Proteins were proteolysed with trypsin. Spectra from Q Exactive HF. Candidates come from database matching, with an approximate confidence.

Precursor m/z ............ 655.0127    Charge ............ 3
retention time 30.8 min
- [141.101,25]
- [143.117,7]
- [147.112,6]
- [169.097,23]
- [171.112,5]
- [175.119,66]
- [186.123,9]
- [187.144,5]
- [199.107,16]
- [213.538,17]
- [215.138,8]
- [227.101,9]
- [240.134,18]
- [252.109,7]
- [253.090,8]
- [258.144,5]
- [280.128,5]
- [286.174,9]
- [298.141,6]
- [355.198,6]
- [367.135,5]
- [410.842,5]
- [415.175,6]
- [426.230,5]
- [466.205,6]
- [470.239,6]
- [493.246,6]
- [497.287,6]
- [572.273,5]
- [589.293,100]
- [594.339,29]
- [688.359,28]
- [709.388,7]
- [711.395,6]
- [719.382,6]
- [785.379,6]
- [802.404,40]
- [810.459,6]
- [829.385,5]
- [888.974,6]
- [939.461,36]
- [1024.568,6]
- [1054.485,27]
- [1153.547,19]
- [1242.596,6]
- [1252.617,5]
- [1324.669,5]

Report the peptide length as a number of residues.
18 residues long.

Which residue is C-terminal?
Arginine, symbol R.

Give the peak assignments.
175.119 y1+, 589.293 y5+, 688.359 y6+, 802.404 y7+, 939.461 y8+, 470.239 y8++, 1054.485 y9+, 1153.547 y10+, 1252.617 y11+, 169.097 b2+, 298.141 b3+, 426.230 b4+, 711.395 b7+, 810.459 b8+, 1024.568 b10+, 572.273 y5-NH3+, 785.379 y7-NH3+, 888.974 y16-H2O++, 280.128 b3-H2O+, 141.101 a2+, 143.117 int(AV-CO), 171.112 int(AV), 187.144 int(TL-CO), 199.107 int(PT), 215.138 int(TL), 227.101 int(PE), 240.134 int(EK-H2O), 252.109 int(HN), 253.090 int(DH), 258.144 int(EK), 286.174 int(TLA), 355.198 int(PEK), 367.135 int(DHN), 466.205 int(VDHN)

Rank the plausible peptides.
- APEKTLAVVDHNVPTTDR [99%]